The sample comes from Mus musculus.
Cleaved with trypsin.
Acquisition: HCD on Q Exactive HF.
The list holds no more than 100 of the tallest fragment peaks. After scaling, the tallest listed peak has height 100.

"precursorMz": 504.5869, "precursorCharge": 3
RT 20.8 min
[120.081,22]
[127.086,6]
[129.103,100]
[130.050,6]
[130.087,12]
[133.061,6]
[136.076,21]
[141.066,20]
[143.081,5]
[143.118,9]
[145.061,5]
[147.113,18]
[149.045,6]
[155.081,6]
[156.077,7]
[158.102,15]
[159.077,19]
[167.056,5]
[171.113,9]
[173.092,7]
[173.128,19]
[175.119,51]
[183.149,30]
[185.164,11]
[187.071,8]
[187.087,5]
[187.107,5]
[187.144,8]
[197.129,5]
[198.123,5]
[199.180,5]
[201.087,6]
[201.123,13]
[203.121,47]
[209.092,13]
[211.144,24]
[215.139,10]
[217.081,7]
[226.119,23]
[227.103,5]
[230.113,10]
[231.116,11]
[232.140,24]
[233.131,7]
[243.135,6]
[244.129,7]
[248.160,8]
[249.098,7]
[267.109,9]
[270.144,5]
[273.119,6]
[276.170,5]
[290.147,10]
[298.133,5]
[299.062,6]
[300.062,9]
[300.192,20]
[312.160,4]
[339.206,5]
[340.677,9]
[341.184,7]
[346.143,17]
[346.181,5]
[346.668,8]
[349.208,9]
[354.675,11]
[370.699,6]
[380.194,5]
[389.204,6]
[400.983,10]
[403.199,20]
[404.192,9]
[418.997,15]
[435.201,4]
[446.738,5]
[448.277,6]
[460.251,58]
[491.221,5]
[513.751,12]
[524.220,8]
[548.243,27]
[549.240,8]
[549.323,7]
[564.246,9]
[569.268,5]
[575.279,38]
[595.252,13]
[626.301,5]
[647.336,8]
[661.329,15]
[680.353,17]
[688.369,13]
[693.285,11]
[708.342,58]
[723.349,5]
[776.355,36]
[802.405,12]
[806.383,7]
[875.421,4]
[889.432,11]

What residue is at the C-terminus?
It is arginine (R).

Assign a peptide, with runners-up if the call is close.
1) DKIEHSNLDGLDR (99%)

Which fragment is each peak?
y1 175.119 | y2 290.147 | y4 460.251 | y5 575.279 | y6 688.369 | y7 802.405 | y8 889.432 | y9++ 513.751 | b2 244.129 | b5++ 312.160 | y2-NH3 273.119 | y10-H2O++ 569.268 | y11-NH3++ 626.301 | b2-H2O 226.119 | b2-NH3 227.103 | b3-H2O 339.206 | b6-H2O++ 346.668 | b7-H2O 806.383 | int. IEH 380.194

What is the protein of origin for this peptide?
Low-density lipoprotein receptor-related protein 2 (Lrp2, A2ARV4), residues 891 to 903.

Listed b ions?
b2 and b5.

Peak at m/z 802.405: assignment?
What appears at m/z 802.405 is y7, namely the last 7 residues (NLDGLDR), charge 1+.